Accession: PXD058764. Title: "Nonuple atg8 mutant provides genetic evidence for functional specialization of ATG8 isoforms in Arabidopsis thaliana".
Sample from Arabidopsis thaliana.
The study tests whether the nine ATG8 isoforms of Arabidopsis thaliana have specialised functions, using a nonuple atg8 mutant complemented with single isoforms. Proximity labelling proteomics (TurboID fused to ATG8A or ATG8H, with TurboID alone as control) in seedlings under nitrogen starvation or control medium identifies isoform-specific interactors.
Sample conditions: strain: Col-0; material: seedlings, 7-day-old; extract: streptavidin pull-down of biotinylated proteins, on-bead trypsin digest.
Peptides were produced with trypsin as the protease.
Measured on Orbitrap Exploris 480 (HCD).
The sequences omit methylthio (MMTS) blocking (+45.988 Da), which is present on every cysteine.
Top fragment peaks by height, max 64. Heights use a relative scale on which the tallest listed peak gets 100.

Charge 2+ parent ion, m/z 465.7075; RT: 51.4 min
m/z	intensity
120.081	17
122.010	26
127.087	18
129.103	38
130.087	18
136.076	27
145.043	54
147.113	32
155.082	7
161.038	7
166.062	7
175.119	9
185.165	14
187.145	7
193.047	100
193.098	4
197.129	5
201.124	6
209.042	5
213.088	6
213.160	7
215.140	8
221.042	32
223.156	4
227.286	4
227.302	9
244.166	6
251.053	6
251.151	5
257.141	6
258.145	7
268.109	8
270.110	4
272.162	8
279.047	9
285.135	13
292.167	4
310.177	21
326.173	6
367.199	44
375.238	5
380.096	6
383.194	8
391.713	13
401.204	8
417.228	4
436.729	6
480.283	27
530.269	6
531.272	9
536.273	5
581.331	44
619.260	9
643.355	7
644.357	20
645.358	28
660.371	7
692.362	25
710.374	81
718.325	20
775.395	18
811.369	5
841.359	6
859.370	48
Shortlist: {"ACETLGYK": "99%"}
Elemental formula: C39H63N9O13S2
Mass error: +1.9 ppm
Matched intensity: 59%
Backbone bonds with an ion: 7 of 7
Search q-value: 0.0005
Measured neutral mass: 929.400 Da
Order not fixed by the main ion series: none
Fragment annotation: y1-H2O (129.103), y1-NH3 (130.087), immonium Y (136.076), y1 (147.113), internal-TL-CO (187.145), a2 (193.047), internal-TL-H2O (197.129), internal-TL (215.140), b2 (221.042), internal-CE-CO (251.053), internal-TLG (272.162), internal-CE (279.047), y2-H2O (292.167), y2 (310.177), y3 (367.199), internal-CET (380.096), internal-ETLG (401.204), y4 (480.283), y5 (581.331), y6-H2O (692.362), y6 (710.374), y7-H2O (841.359), y7 (859.370)